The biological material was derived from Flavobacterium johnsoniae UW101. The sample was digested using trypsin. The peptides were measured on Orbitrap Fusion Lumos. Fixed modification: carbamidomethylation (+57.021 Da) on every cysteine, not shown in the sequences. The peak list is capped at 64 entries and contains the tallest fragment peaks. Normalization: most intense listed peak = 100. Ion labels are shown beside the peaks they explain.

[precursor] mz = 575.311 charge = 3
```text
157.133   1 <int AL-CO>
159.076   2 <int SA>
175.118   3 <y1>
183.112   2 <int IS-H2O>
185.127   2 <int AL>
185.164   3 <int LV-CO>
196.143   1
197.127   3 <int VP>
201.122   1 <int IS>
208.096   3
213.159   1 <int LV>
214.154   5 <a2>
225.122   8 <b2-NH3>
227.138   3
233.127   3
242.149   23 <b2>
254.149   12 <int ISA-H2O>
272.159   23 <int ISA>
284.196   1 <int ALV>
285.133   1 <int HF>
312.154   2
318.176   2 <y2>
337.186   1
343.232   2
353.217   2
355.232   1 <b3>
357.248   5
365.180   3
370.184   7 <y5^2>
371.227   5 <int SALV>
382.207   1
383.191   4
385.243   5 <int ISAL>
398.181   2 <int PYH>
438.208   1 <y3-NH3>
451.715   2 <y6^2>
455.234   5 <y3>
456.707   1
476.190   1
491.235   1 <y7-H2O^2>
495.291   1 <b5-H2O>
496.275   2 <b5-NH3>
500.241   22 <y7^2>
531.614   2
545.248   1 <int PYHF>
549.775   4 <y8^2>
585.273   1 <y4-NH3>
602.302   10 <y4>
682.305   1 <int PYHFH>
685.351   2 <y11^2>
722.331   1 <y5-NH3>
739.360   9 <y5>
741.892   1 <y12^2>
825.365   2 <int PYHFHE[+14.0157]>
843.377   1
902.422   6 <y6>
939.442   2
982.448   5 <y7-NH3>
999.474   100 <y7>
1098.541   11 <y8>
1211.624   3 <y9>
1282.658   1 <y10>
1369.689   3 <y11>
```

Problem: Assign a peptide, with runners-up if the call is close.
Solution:
* IQISALVPYHFHE[+14.0157]R: 0.90